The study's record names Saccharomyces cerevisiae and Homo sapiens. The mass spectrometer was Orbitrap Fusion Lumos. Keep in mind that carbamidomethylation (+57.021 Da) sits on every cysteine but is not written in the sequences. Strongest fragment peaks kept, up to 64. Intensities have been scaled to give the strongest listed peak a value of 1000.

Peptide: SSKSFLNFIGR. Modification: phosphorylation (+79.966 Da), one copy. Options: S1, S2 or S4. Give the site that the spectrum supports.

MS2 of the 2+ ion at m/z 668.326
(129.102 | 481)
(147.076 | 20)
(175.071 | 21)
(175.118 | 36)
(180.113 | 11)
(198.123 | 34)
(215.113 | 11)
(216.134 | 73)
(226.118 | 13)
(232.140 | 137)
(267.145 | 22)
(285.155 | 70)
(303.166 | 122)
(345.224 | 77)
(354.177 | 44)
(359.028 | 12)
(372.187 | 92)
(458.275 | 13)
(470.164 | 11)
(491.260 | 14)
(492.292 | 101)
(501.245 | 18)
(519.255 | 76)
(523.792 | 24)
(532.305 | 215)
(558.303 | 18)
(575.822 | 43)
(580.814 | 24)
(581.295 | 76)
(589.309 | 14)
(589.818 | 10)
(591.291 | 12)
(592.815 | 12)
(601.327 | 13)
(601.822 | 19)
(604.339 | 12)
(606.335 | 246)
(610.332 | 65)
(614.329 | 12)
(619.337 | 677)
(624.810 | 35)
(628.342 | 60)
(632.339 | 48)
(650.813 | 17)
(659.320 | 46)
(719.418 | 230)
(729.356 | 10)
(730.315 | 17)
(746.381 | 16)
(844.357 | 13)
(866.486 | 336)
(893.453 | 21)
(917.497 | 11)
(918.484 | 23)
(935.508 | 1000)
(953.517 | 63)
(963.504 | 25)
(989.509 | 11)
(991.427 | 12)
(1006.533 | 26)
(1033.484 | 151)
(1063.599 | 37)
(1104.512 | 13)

The evidence from b3 at 303.166, y9++ at 581.295 and y8 at 1033.484 fits S4 and not S2. ion(s): b3 at 303.166, y9++ at 581.295 and y8 at 1033.484 | fits: S4 | does not fit: S1. Answer: S4 (SSKS(+79.97)FLNFIGR).

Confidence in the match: 99%
Fragment assignments:
175.118,y1
232.140,y2
345.224,y3
492.292,y4
606.335,y5
719.418,y6
866.486,y7
1033.484,y8
581.295,y9++
624.810,y10++
175.071,b2
303.166,b3
470.164,b4
730.315,b6
844.357,b7
991.427,b8
1104.512,b9
215.113,y2-NH3
589.309,y5-NH3
935.508,y8-H3PO4
532.305,y9-H3PO4++
575.822,y10-H3PO4++
285.155,b3-H2O
372.187,b4-H3PO4
519.255,b5-H3PO4
632.339,b6-H3PO4
746.381,b7-H3PO4
893.453,b8-H3PO4
1006.533,b9-H3PO4
147.076,a2
619.337,precursor-H3PO4++
659.320,precursor-H2O++
198.123,internal SK-H2O
216.134,internal SK